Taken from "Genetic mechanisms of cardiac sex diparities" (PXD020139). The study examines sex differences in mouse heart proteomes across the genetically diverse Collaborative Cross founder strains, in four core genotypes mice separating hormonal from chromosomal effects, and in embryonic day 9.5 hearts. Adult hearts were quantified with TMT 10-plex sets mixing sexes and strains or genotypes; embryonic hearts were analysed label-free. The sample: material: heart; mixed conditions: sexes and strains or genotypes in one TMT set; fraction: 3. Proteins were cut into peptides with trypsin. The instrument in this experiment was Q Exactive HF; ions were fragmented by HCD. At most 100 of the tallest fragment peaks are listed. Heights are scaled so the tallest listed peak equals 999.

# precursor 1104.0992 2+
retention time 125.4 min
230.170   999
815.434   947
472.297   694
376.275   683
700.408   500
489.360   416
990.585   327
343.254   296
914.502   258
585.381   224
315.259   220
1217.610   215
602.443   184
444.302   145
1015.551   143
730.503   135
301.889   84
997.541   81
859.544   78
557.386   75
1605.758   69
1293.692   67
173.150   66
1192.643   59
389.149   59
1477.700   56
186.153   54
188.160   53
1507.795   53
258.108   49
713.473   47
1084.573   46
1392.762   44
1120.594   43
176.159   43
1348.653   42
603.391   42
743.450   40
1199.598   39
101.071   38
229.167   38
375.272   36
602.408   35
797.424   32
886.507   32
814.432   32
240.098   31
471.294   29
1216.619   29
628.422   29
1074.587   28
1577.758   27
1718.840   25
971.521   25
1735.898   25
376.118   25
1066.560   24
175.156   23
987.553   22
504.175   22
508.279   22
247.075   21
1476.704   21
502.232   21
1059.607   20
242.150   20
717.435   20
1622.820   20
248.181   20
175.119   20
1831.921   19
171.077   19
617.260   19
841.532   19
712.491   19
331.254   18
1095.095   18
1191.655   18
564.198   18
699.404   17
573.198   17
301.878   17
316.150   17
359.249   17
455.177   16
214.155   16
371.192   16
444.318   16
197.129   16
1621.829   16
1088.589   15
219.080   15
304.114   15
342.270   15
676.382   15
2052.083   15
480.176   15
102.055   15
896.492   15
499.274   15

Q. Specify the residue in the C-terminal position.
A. Lysine [K].

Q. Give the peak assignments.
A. tag ion at 230.170, b_5 at 815.434, b_2 at 472.297, y_1 at 376.275, b_4 at 700.408, y_2 at 489.360, y_6 at 990.585, b_1 at 343.254, b_6 at 914.502, b_3 at 585.381, a_1 at 315.259, b_9 at 1217.610, y_3 at 602.443, a_2 at 444.302, b_7 at 1015.551, y_4 at 730.503, b_7-H2O at 997.541, y_5 at 859.544, a_3 at 557.386, b_12 at 1605.758, y_9 at 1293.692, y_8 at 1192.643, internal-MEQ at 389.149, b_11 at 1477.700, y_11 at 1507.795, internal-EQ at 258.108, y_4-NH3 at 713.473, b_8-H2O at 1084.573, y_10 at 1392.762, b_10 at 1348.653, b_9-H2O at 1199.598, immonium Q at 101.071, b_5-H2O at 797.424, a_6 at 886.507, internal-EQ-H2O at 240.098, a_12 at 1577.758, b_13 at 1718.840, y_13 at 1735.898, internal-N(+0.98)ME at 376.118, a_7 at 987.553, internal-N(+0.98)MEQ at 504.175, internal-N(+0.98)M at 247.075, internal-MEQI at 502.232, internal-QI at 242.150, y_12 at 1622.820, b_14 at 1831.921, y_5-H2O at 841.532, y_4-H2O at 712.491, parent-H2O++ at 1095.095, internal-DVT at 316.150, y_1-NH3 at 359.249, internal-QI-CO at 214.155, internal-EQI at 371.192, y_7-NH3 at 1088.589, internal-N(+0.98)M-CO at 219.080, internal-TSN(+0.98) at 304.114, immonium E at 102.055, b_6-H2O at 896.492

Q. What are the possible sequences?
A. (+229.16)-LELDDVTSN(+0.98)MEQIIK(+229.16)
Certainty: very high, 99%

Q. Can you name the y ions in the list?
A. y1, y2, y3, y4, y5, y6, y8, y9, y10, y11, y12 and y13.

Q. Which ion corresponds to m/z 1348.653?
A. m/z 1348.653: b_10, the first 10 residues (LELDDVTSNM), charge 1+.